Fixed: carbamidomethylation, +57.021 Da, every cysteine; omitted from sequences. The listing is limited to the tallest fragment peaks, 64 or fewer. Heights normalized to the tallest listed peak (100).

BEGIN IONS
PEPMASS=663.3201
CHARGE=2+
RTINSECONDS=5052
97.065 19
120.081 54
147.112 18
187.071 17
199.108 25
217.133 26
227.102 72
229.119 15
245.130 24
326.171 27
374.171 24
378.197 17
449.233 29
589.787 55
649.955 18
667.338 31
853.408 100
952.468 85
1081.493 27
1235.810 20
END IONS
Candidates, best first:
* FPEVGEAFASGSK - almost certain, 99%
Modified residues: none; Precursor error: -3.2 ppm; Explained intensity: 88%; Backbone bonds with an ion: 8 of 12; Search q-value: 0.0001; From protein: Uncharacterized protein (CHLRE_01g061077v5, A8JCS8); Order not fixed by the main ion series: G5-E6, A7-F8, S10-S12
Fragment annotation:
ion	m/z
F immonium	120.08
y1	147.11
internal GE	187.07
internal PE-CO	199.11
a2	217.13
internal PE	227.10
internal EV	229.12
b2	245.13
internal PEV	326.17
b3	374.17
y4	378.20
y5	449.23
y12 2+	589.79
y7	667.34
y9	853.41
y10	952.47

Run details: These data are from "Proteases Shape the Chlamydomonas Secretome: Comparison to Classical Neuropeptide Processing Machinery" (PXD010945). Sample source (organism): Chlamydomonas reinhardtii. Conditions of this sample: material: soluble secretome of mating gametes; extract: SDS-PAGE gel slice, tryptic digest. The protease used was trypsin. Instrument: Orbitrap Fusion.